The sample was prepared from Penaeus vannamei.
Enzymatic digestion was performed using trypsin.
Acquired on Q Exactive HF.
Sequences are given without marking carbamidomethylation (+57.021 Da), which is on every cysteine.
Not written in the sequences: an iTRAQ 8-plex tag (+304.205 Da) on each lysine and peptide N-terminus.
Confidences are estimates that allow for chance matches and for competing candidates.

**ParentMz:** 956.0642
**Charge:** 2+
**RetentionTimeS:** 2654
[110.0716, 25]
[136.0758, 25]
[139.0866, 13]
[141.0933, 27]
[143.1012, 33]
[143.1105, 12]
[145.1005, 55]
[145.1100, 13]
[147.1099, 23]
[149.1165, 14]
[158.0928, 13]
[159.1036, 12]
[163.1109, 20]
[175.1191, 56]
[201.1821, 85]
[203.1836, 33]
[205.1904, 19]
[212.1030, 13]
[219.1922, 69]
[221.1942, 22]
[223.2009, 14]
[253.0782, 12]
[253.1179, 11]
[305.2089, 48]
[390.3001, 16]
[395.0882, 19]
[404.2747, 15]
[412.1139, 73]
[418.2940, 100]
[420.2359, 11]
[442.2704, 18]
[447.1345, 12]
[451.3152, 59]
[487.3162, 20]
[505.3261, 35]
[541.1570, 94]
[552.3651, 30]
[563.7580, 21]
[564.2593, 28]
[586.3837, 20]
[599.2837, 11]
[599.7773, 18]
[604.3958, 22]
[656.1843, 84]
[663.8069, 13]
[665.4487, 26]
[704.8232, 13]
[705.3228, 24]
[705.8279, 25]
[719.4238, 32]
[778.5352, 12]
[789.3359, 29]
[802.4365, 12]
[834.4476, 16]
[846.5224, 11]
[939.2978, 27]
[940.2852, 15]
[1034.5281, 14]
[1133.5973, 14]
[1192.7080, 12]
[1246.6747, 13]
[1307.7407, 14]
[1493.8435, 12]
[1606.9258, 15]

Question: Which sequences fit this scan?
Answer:
1) ISVN(deam)DAEVILTK | very strong

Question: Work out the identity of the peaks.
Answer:
390.3001: a1
418.2940: b1
451.3152: y1
487.3162: b2-H2O
505.3261: b2
552.3651: y2
586.3837: b3-H2O
604.3958: b3
665.4487: y3
719.4238: b4
778.5352: y4
834.4476: b5
1034.5281: b7
1133.5973: b8
1192.7080: y8
1246.6747: b9
1307.7407: y9
1493.8435: y11

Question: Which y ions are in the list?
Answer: y1, y2, y3, y4, y8, y9 and y11.

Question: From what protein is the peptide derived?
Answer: GC1qR protein (A0A0A6Z9V2), residues 102 to 113 (other genes whose proteins hold it: 1).

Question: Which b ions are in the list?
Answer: b1, b2, b3, b4, b5, b7, b8 and b9.